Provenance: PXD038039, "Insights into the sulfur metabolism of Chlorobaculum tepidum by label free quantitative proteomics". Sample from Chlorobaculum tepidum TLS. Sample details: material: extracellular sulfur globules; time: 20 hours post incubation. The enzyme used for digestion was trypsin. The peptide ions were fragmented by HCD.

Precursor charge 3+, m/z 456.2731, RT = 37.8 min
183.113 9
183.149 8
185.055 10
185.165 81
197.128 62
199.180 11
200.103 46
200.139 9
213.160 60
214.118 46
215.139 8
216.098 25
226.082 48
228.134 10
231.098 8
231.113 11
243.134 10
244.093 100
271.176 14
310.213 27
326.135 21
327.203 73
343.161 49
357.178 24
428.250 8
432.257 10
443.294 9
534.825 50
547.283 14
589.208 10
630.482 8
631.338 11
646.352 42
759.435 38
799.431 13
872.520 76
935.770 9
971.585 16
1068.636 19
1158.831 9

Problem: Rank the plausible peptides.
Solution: AGAVPVLIVDREK, 0.99

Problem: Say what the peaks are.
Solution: [(432.26, "y3"), (547.28, "y4"), (646.35, "y5"), (759.44, "y6"), (872.52, "y7"), (971.59, "y8"), (1068.64, "y9"), (534.83, "y9^2"), (200.10, "b3"), (428.25, "y7-NH3^2"), (228.13, "int. GAV"), (310.21, "int. PVL")]

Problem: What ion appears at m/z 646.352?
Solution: Identity of m/z 646.352: y5 - the last 5 residues (VDREK), charge 1+.

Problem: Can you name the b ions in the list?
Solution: b3.

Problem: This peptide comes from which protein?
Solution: Probable molybdenum cofactor guanylyltransferase (mobBA, Q8KCT0), residues 67 to 79.

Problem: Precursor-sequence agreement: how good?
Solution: The calculated value is m/z 456.2733, and the resulting error is -0.4 ppm.